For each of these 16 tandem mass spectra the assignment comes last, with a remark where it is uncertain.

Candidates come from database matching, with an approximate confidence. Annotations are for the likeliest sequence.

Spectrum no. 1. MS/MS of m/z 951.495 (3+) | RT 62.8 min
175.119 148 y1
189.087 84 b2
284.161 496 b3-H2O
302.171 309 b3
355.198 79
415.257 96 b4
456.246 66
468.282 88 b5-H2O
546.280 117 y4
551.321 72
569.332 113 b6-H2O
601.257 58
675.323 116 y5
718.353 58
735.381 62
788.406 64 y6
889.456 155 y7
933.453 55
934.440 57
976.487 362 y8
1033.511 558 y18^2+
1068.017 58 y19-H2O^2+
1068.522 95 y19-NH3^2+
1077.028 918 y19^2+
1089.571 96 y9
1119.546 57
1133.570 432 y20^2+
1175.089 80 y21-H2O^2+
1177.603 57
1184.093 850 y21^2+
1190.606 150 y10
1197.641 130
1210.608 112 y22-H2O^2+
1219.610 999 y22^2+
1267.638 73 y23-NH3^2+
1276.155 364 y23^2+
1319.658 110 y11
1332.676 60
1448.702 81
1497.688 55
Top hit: TSIIATISPASLNLEETLSTLEYAHR with a sodium ion in place of a proton (+21.982 Da) (unlocalised)
ID confidence: highly likely, 90%
Other candidates: nothing close
From protein: Kinesin-like protein KIF11 (KIF11, P52732)

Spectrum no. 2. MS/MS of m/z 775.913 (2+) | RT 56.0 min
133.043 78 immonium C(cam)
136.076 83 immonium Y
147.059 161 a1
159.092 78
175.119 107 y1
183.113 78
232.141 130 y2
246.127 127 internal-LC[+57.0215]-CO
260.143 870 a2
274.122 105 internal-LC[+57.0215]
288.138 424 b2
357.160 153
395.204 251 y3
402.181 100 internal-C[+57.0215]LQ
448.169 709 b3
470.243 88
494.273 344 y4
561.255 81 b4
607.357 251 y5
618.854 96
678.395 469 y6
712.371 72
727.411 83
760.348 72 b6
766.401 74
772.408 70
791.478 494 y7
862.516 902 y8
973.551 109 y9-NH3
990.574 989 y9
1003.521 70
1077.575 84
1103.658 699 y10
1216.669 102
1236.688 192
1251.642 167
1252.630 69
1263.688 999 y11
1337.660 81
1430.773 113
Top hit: C[+71.0371]LC[+57.0215]LQALAIVYGR
ID confidence: more likely than not, 70%
Other candidates: nothing close

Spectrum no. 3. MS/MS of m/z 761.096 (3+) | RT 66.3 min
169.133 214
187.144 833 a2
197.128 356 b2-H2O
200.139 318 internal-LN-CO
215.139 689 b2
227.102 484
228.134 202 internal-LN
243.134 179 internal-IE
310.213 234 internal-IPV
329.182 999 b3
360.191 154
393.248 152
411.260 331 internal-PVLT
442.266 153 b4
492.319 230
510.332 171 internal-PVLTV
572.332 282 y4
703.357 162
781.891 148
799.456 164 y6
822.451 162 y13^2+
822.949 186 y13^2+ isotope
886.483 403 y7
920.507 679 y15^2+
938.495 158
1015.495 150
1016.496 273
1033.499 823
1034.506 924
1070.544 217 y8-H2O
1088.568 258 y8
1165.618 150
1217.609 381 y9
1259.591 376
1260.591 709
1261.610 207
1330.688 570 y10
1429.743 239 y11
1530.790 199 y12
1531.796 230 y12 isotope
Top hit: TLNIPVLTVIEW[+15.9949]SQVHFLR
ID confidence: highly likely, 90%
Other candidates: nothing close
Matched intensity: 61%
From protein: Lysosome membrane protein 2 (SCARB2, Q14108)

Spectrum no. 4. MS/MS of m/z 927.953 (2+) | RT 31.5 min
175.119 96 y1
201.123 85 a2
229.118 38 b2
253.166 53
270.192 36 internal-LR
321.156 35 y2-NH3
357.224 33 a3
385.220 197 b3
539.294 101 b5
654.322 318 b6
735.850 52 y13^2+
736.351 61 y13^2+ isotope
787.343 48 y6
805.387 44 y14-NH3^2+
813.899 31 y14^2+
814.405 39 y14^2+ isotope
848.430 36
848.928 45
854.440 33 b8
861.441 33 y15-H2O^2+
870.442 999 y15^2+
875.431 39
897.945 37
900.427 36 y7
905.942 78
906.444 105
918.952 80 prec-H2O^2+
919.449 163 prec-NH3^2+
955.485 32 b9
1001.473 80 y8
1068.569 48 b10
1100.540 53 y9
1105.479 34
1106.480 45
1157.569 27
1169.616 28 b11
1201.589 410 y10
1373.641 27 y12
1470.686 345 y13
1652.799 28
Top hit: DLRPGDTVTITC[+71.0371]SSYR
ID confidence: more likely than not, 70%
Other candidates: nothing close

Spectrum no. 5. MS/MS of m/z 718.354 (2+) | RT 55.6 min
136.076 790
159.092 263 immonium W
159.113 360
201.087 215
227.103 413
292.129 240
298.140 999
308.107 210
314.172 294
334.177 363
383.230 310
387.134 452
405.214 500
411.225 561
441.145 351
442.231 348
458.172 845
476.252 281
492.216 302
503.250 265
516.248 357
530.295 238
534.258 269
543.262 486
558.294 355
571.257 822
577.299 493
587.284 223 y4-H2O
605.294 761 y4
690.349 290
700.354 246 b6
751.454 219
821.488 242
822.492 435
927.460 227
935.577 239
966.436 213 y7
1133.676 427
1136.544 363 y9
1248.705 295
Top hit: LWGLTEMFPE[+57.0215]R
ID confidence: less likely, 25%
Other candidates: LWGLTEM[+57.0215]FPER, less likely, 10%
The doubt is over which residue is modified.

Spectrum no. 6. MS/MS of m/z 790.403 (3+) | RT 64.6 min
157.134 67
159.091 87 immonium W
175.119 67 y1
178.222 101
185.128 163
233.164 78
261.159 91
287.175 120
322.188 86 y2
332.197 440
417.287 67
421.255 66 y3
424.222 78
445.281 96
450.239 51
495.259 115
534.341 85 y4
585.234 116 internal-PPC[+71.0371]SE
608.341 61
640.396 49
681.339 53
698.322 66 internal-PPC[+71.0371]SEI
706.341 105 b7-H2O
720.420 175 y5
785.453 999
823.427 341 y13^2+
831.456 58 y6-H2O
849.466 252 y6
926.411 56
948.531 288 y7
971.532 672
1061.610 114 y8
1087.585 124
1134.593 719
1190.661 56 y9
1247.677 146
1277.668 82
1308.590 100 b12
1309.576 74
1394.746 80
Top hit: YTGSLTTPPC[+71.0371]SEIVEWIVFR
ID confidence: more likely than not, 70%
Other candidates: nothing close

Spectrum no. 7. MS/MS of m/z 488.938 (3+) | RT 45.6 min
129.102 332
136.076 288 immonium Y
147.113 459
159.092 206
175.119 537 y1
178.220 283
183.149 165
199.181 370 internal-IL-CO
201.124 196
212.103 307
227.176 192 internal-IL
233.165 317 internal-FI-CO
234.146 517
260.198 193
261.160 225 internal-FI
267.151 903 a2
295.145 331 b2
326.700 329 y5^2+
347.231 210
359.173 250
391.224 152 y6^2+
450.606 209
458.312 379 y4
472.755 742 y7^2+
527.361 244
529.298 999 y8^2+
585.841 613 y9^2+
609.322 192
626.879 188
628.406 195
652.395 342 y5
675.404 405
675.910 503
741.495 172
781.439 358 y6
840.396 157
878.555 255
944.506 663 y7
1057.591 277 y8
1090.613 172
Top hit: FFILYEH[+57.0215]GLLR
ID confidence: more likely than not, 75%
Other candidates: nothing close

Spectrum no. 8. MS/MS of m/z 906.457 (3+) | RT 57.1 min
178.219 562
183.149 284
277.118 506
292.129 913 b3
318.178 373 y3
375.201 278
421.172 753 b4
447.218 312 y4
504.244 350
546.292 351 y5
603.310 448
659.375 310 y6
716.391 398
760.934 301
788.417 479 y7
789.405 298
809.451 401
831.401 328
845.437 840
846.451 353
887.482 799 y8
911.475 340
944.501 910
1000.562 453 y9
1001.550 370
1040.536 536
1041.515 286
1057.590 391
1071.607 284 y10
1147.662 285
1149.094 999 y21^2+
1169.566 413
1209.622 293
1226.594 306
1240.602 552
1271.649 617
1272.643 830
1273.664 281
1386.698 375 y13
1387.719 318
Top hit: SGFEPASLKE[+57.0215]EVGEEAIVELVENGK
ID confidence: less likely, 15%
Other candidates: SGFEPASLKEE[+57.0215]VGEEAIVELVENGK, less likely, 15%
The doubt is over which residue is modified.

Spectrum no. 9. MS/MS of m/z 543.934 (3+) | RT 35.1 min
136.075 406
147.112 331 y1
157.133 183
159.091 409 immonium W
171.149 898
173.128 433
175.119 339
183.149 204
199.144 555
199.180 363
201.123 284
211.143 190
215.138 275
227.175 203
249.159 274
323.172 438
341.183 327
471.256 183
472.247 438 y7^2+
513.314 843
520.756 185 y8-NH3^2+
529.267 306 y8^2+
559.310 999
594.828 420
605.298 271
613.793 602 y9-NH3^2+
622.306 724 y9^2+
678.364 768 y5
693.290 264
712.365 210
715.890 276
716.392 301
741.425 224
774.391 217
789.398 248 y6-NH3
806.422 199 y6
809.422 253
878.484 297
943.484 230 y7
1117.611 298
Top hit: EGSIWNHQPC[+71.0371]FLK
ID confidence: more likely than not, 70%
Other candidates: nothing close

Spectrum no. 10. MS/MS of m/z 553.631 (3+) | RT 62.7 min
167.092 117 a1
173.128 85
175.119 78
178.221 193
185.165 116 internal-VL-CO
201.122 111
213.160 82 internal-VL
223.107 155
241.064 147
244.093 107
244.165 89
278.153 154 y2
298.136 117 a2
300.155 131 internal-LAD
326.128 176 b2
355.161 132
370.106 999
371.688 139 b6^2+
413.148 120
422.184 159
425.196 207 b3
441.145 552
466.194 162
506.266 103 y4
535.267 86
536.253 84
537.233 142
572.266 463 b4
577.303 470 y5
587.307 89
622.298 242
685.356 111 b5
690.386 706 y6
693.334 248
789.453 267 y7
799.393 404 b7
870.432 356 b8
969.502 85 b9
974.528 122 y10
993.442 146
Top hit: H[+57.0215]MVFLGGAVLADIMK
ID confidence: less likely, 30%
Other candidates: [+57.0215]-HMVFLGGAVLADIMK, less likely, 30%; HM[+57.0215]VFLGGAVLADIMK, less likely, 15%
The doubt is over which residue is modified.

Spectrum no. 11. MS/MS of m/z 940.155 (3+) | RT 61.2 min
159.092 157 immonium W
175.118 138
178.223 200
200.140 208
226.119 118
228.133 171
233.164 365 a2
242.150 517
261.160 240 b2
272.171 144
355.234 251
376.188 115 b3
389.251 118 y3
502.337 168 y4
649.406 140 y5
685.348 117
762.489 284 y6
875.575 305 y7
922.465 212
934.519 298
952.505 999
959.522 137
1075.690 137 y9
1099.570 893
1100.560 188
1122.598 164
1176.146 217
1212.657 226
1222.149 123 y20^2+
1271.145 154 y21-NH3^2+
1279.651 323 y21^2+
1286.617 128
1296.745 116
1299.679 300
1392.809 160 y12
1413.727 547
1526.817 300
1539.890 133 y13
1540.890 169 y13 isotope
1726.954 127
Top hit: LFDSIC[+57.0215]NN[+0.9840]KWFTDTSIILFLNKK
ID confidence: about even, 40%
Other candidates: LFDSIC[+57.0215]N[+0.9840]NKWFTDTSIILFLNKK, less likely, 35%
The doubt is over which residue is modified.

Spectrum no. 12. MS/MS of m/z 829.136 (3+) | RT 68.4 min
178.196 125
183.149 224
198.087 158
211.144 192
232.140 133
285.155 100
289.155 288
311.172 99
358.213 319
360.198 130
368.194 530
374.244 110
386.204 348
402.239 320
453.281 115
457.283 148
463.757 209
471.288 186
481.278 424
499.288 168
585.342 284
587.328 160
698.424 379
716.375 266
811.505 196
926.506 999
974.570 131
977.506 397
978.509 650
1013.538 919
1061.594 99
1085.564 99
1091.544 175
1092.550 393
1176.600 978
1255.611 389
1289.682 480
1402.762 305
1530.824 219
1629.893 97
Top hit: no confident match

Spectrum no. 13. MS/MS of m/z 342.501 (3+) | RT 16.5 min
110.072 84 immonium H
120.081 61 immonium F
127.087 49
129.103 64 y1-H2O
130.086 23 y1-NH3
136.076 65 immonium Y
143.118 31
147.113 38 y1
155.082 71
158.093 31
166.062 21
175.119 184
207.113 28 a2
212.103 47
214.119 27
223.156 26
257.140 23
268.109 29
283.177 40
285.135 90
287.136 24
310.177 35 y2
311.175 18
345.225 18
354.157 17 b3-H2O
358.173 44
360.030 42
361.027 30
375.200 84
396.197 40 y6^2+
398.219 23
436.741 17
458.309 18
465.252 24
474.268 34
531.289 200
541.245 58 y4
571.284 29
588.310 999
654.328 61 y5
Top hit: SFHIGC[+71.0371]YK
ID confidence: more likely than not, 75%
Other candidates: nothing close

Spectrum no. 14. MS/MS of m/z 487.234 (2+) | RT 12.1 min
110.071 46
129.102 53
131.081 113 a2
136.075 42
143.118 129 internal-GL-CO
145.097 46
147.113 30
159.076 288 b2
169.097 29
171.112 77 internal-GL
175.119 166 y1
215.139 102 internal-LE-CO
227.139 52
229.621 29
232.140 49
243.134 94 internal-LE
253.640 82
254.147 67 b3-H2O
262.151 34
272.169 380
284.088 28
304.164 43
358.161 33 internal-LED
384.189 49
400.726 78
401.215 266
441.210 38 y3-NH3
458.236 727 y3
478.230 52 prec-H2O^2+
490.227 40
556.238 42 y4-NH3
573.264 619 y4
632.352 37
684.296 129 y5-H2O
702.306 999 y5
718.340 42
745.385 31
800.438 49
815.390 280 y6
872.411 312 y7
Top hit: TGLEDPE[+57.0215]R
ID confidence: about even, 60%
Other candidates: TGLED[+57.0215]PER, less likely, 10%
The doubt is over which residue is modified.

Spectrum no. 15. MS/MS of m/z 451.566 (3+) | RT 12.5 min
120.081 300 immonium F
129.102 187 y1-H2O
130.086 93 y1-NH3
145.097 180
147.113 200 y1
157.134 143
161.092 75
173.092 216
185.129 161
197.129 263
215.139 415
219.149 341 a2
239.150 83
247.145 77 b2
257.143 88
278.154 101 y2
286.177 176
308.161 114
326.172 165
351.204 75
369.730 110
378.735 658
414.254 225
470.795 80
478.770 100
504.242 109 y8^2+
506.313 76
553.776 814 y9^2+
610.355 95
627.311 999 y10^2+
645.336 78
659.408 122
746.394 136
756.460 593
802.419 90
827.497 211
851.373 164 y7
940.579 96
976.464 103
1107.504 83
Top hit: VFVRPTNSC[+71.0371]MK
ID confidence: more likely than not, 70%
Other candidates: nothing close

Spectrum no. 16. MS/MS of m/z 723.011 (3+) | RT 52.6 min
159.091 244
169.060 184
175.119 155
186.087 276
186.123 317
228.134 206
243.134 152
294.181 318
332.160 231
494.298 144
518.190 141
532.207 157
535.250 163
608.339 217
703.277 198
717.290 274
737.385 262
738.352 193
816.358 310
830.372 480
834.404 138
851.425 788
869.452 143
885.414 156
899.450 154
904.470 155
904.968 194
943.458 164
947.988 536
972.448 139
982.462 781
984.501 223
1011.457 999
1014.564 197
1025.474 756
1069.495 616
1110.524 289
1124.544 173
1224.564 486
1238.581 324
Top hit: none found

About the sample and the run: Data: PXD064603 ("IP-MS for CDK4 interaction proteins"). Organism of origin: Homo sapiens. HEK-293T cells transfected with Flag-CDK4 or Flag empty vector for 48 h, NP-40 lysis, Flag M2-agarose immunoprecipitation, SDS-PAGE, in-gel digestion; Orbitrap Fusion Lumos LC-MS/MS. Sample details: strain: HEK-293T; material: cells; genotype: Flag empty vector; treatment: anti-Flag immunoprecipitation; time: 48 h after transfection; extract: Flag M2-agarose pull-down, SDS-PAGE. Proteolytic enzyme: trypsin. The mass spectrometer used was Orbitrap Fusion Lumos, with HCD as the fragmentation method.